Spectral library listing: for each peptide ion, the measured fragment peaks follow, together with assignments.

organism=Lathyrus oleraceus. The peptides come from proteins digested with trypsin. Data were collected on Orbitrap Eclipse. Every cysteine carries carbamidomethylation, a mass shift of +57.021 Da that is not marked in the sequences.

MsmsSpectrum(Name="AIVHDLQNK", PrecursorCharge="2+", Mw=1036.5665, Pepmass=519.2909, data=[(84.0806, 19, "immonium K-NH3"), (86.0962, 27, "immonium L/I"), (110.0709, 30, "immonium H"), (129.1019, 42, "y1-H2O"), (130.0860, 10, "y1-NH3"), (147.1127, 13, "y1"), (157.1333, 100, "a2"), (185.1284, 36, "b2"), (209.1396, 6, "int. VH-CO"), (226.1187, 15), (237.1348, 18, "int. VH"), (244.1294, 8, "y2-NH3"), (253.0932, 14, "int. HD"), (261.1559, 24, "y2"), (352.1618, 14, "int. VHD"), (366.1775, 7, "int. HDL"), (371.2042, 6, "y3-H2O"), (372.1883, 8, "y3-NH3"), (377.6960, 99, "y6²⁺"), (389.2150, 9, "y3"), (393.2611, 7, "a4"), (421.2558, 11, "b4"), (427.2304, 70, "y7²⁺"), (465.2458, 9, "int. IVHD"), (483.7724, 12, "y8²⁺"), (494.2357, 13, "int. HDLQ"), (502.2978, 24, "y4"), (536.2829, 22, "b5"), (593.3027, 11), (608.2791, 8), (609.2620, 6), (617.3251, 58, "y5"), (649.3656, 17, "b6"), (666.3935, 6), (736.3727, 6, "y6-H2O"), (737.3577, 7, "y6-NH3"), (754.3828, 76, "y6"), (777.4235, 14, "b7"), (853.4502, 53, "y7"), (892.4493, 6)])
Confidence in the match: 99%

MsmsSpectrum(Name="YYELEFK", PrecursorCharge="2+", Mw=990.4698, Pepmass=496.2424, data=[(84.0440, 4, "immonium E-H2O"), (84.0804, 9, "immonium K-NH3"), (86.0960, 29, "immonium L/I"), (91.0537, 3), (115.0860, 4), (119.0487, 4), (120.0804, 11, "immonium F"), (129.1016, 16, "y1-H2O"), (130.0857, 6, "y1-NH3"), (136.0751, 100, "immonium Y"), (143.1174, 5), (147.1124, 10, "y1"), (175.1185, 3), (185.1645, 5), (197.1276, 3), (201.1227, 4), (204.1335, 3), (215.1388, 5, "int. EL-CO"), (243.1337, 6, "int. EL"), (249.1232, 5, "int. EF-CO"), (277.1183, 4, "int. EF"), (291.1667, 3), (293.1126, 6, "int. YE"), (294.1811, 22, "y2"), (299.1390, 34, "a2"), (327.1339, 4, "b2"), (354.1670, 3, "int. ELE-H2O"), (359.1924, 4), (372.1761, 6, "int. ELE"), (405.2129, 9, "y3-H2O"), (423.2236, 5, "y3"), (536.3079, 12, "y4"), (561.2987, 3), (637.8420, 3), (647.3391, 8, "y5-H2O"), (665.3506, 25, "y5"), (687.3754, 3), (708.3585, 6), (828.4135, 21, "y6"), (878.4753, 4)])
Confidence in the match: 99%